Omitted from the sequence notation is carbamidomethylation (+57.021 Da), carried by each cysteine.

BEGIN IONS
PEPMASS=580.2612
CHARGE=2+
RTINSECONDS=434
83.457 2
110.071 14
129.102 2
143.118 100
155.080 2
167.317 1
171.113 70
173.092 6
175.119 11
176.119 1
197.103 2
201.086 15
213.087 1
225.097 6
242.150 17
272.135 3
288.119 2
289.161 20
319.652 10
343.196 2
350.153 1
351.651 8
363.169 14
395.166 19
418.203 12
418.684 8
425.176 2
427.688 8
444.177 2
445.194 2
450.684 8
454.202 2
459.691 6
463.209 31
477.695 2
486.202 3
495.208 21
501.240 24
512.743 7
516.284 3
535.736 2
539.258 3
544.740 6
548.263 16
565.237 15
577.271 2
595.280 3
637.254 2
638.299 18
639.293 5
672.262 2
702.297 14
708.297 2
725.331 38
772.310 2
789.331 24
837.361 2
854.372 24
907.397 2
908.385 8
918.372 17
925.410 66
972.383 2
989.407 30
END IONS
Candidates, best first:
- AVAESHM[Oxidation]ENR (99%)
Calculated mass: 1158.5088 Da | Backbone bonds with an ion: 9 of 9 | Precursor neutral mass: 1158.508 Da
Peak assignments: 110.071 (imm(H)) | 143.118 (a(2)) | 171.113 (b(2)) | 173.092 (int(AE-CO)) | 175.119 (y(1)) | 197.103 (int(SH-CO)) | 201.086 (int(AE)) | 225.097 (int(SH)) | 242.150 (b(3)) | 272.135 (y(2)-NH3) | 288.119 (int(AES)) | 289.161 (y(2)) | 319.652 (y(5)-CH4SO++) | 351.651 (y(5)++) | 363.169 (y(6)-CH4SO++) | 395.166 (y(6)++) | 418.203 (y(3)) | 425.176 (int(AESH)) | 427.688 (y(7)-CH4SO++) | 450.684 (y(7)-H2O++) | 459.691 (y(7)++) | 463.209 (y(8)-CH4SO++) | 486.202 (y(8)-H2O++) | 495.208 (y(8)++) | 501.240 (y(4)-CH4SO) | 512.743 (y(9)-CH4SO++) | 535.736 (y(9)-H2O++) | 544.740 (y(9)++) | 548.263 (parent-CH4SO++) | 565.237 (y(4)) | 577.271 (b(6)-H2O) | 595.280 (b(6)) | 638.299 (y(5)-CH4SO) | 702.297 (y(5)) | 725.331 (y(6)-CH4SO) | 772.310 (y(6)-NH3) | 789.331 (y(6)) | 854.372 (y(7)-CH4SO) | 918.372 (y(7)) | 925.410 (y(8)-CH4SO) | 972.383 (y(8)-NH3) | 989.407 (y(8))

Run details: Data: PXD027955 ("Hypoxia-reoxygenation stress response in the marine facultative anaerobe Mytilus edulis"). The sample originates from Mytilus edulis. Digestive gland mitochondria; Pro-Q Diamond phosphoprotein enrichment; short SDS-PAGE, in-gel reduction, alkylation, trypsin digestion, StageTip cleanup; nano-LC reversed phase ESI-MS/MS on Q Exactive Plus, label-free. Recorded for this sample: material: digestive gland mitochondria; extract: phosphoprotein enrichment; treatment: hypoxia-reoxygenation (10 min anoxia, 15 min reoxygenation). Peptides were produced with trypsin as the protease.